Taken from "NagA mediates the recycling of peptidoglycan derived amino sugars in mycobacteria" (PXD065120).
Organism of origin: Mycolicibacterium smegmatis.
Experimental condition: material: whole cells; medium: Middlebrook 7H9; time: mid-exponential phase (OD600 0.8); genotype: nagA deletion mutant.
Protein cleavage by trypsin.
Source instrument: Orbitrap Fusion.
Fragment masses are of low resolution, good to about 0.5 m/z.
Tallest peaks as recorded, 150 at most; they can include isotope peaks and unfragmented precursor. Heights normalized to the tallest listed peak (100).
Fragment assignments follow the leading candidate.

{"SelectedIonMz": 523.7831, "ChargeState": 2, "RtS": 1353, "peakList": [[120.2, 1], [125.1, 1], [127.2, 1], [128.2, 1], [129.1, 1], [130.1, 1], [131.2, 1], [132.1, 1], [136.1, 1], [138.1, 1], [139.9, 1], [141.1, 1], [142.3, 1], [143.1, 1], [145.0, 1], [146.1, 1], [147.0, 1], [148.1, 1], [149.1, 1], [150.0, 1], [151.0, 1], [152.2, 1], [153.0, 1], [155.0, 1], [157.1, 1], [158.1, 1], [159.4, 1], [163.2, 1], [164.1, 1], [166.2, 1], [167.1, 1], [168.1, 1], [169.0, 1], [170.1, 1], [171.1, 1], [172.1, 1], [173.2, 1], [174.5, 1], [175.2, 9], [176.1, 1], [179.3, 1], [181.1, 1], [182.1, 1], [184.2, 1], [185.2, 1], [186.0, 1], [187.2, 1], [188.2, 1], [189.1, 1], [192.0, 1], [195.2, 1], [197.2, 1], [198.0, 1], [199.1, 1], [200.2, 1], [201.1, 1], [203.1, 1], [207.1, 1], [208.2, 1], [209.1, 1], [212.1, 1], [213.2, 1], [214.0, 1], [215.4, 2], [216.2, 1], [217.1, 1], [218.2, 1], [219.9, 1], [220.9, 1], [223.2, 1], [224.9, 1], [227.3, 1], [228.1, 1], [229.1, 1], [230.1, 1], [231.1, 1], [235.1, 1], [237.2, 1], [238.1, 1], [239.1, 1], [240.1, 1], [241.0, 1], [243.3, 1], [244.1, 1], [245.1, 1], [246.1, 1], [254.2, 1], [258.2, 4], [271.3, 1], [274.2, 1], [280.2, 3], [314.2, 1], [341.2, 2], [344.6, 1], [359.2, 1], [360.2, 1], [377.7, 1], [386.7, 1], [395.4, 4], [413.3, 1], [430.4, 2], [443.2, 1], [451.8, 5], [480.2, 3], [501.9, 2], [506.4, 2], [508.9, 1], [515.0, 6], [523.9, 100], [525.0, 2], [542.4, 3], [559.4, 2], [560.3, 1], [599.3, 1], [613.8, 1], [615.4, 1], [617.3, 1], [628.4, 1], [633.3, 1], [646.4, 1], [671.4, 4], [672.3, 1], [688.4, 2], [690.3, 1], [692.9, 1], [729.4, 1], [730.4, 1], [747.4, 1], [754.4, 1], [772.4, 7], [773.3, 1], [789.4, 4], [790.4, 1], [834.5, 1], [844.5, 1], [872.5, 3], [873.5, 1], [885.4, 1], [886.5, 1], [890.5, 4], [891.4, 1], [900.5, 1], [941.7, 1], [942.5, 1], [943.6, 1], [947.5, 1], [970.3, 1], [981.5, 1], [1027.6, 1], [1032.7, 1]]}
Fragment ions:
| m/z | ion |
|---|---|
| 175.2 | y1 |
| 430.4 | y3 |
| 559.4 | y4 |
| 280.2 | y4^2 |
| 688.4 | y5 |
| 789.4 | y6 |
| 395.4 | y6^2 |
| 451.8 | y7^2 |
| 480.2 | y8^2 |
| 145.0 | b2 |
| 258.2 | b3 |
| 359.2 | b4 |
| 617.3 | b6 |
| 872.5 | b8 |
| 157.1 | y1-H2O |
| 314.2 | y2-NH3 |
| 413.3 | y3-NH3 |
| 542.4 | y4-NH3 |
| 271.3 | y4-H2O^2 |
| 671.4 | y5-NH3 |
| 772.4 | y6-NH3 |
| 942.5 | y8-NH3 |
| 240.1 | b3-H2O |
| 341.2 | b4-H2O |
| 599.3 | b6-H2O |
| 230.1 | a3 |
| 844.5 | a8 |
| 515.0 | precursor-H2O^2 |
| 560.3 | y4 isotope |
| 672.3 | y5-NH3 isotope |
| 773.3 | y6-NH3 isotope |
| 790.4 | y6 isotope |
| 873.5 | b8 isotope |
| 943.6 | y8-NH3 isotope |
Proposed peptides:
- SGLTEEVRR, 99%
Mass error: +0.0 ppm
Matched intensity: 34%
Protein: Oligoribonuclease (orn, A0R1E6)
Protein positions: 73-81
Stretches of unproven order: V7-R8